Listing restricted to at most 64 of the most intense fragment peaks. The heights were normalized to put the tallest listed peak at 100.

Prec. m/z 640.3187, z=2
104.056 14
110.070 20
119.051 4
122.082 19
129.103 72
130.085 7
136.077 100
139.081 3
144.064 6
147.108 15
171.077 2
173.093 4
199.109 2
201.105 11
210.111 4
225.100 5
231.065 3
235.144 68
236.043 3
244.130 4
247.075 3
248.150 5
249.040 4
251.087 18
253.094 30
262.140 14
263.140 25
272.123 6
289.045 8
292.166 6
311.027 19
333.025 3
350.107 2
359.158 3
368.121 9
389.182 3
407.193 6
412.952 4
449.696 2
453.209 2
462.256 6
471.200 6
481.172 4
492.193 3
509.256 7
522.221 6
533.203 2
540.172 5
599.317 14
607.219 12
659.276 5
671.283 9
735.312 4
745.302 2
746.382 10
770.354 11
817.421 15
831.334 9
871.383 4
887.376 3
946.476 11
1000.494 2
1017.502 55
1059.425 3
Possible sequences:
1. YVAEAFHDVTK: 99%
Molecular formula: C59H86N14O18
Calculated mass: 1278.6245 Da
Mass error: -1.3 ppm
Explained intensity: 62%
Cleavages seen: 6 of 10
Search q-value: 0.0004
Order not shown by the fragments: Y1-V2, D8-K11
Marked peaks:
ion	m/z
immonium Y	136.077
y1-H2O	129.103
a2	235.144
y9	1017.502
internal HD	253.094
b2	263.140
immonium H	110.070
y7	817.421
y5	599.317
y8	946.476
y6	746.382
y1-NH3	130.085
y9 2+	509.256
y4	462.256
internal AEA	272.123
internal AFHD	471.200
internal HD-CO	225.100
internal HDVT	453.209

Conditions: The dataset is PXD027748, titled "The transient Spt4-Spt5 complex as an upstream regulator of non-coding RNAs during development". The biological source of the sample is Paramecium tetraurelia. The study examines the role of the Spt4-Spt5 elongation complex in germline non-coding transcription during meiosis in Paramecium tetraurelia. Cells expressing 3xFLAG-tagged Spt4mB or Spt5m, and control cells, were harvested at the start of the sexual cycle, and anti-FLAG pull-downs were analysed by mass spectrometry to identify interacting proteins. The sample: material: whole-cell extract; time: beginning of sexual cycle (meiosis); medium: WGP medium, then starved; extract: anti-FLAG immunoprecipitate. The protein sample was treated with trypsin for digestion. The peptides were measured on Q Exactive.